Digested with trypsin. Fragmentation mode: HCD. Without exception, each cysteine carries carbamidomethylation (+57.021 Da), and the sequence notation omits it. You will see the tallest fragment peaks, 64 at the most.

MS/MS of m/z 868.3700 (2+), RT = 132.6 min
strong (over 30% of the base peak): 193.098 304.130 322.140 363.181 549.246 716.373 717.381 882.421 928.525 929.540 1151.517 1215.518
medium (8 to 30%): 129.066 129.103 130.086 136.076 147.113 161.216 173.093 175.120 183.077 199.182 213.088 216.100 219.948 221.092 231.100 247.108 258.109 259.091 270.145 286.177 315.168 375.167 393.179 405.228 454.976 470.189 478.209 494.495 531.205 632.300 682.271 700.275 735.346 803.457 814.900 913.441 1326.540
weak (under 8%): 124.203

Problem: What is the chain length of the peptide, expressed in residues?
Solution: It has 16 residues.

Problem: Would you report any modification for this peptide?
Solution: Reportable modification: yes; oxidation on M8.

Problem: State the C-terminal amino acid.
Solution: Arginine, symbol R.

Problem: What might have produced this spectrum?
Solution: GYTAQGEM(+15.99)FSVADMGR
Estimated probability: 90%

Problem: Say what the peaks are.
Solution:
136.08: immonium Y
173.09: TA internal
175.12: y1
193.10: a2
221.09: b2
304.13: b3-H2O
322.14: b3
363.18: y3
375.17: b4-H2O
393.18: b4
478.21: y4
549.25: y5
735.35: y7
882.42: y8
1151.52: y11-CH4SO
1215.52: y11
1326.54: y12-NH3

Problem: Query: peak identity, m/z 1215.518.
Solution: The peak at m/z 1215.518 is the ion y11, which here means the last 11 residues (GEMFSVADMGR), charge 1+.

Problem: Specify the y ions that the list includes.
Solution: y1, y3, y4, y5, y7, y8 and y11.

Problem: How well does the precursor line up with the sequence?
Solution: The calculated m/z comes out at 868.3744, for an error of -5.0 ppm.